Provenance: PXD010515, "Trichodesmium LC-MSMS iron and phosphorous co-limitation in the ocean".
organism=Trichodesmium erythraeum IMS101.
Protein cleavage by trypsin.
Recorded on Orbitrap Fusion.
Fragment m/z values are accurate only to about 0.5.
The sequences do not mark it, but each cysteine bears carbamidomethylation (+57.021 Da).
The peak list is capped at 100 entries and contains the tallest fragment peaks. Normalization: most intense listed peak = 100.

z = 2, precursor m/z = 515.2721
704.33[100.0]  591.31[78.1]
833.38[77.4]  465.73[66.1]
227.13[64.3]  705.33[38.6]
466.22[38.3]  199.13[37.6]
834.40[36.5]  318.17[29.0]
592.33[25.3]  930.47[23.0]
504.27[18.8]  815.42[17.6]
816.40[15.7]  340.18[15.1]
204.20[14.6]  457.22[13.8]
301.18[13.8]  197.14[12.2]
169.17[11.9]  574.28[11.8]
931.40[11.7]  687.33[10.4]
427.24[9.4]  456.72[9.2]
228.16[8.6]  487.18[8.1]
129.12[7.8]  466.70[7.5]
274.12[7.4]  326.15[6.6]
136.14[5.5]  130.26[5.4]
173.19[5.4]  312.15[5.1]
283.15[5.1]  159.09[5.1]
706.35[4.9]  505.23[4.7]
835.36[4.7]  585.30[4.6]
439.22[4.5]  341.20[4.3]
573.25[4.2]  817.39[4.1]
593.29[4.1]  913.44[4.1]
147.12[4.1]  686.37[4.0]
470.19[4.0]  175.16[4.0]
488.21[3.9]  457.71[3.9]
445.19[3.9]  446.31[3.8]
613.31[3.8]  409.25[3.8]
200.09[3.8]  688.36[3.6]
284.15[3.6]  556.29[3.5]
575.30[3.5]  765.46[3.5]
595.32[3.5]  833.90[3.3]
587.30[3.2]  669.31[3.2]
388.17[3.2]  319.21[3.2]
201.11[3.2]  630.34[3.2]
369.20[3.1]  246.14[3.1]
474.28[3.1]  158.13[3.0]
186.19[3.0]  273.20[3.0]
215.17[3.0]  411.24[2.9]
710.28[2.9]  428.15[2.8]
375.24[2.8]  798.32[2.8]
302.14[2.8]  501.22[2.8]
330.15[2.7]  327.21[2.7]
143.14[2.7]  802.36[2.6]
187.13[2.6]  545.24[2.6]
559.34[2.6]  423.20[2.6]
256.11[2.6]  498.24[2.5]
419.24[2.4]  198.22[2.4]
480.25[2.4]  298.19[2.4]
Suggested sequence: VPEISWNGK (99%)
Modifications: none
Calculated monoisotopic mass: 1028.5291 Da
Explained intensity: 58%
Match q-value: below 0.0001
Protein's organism: Trichodesmium erythraeum
Measured neutral mass: 1028.530 Da
Fragment ions: y1+ 147.12, y2+ 204.20, y3+ 318.17, y4+ 504.27, y5+ 591.31, y6+ 704.33, y7+ 833.38, y8+ 930.47, y8++ 465.73, b2+ 197.14, b3+ 326.15, b4+ 439.22, y1-H2O+ 129.12, y3-NH3+ 301.18, y4-NH3+ 487.18, y5-H2O+ 573.25, y5-NH3+ 574.28, y6-H2O+ 686.37, y6-NH3+ 687.33, y7-H2O+ 815.42, y8-NH3+ 913.44, y8-H2O++ 456.72, a2+ 169.17, a3+ 298.19, imm(W) 159.09, y4+ isotope 505.23, y5-NH3+ isotope 575.30, y5+ isotope 592.33, y6-NH3+ isotope 688.36, y6+ isotope 705.33, y8+ isotope 931.40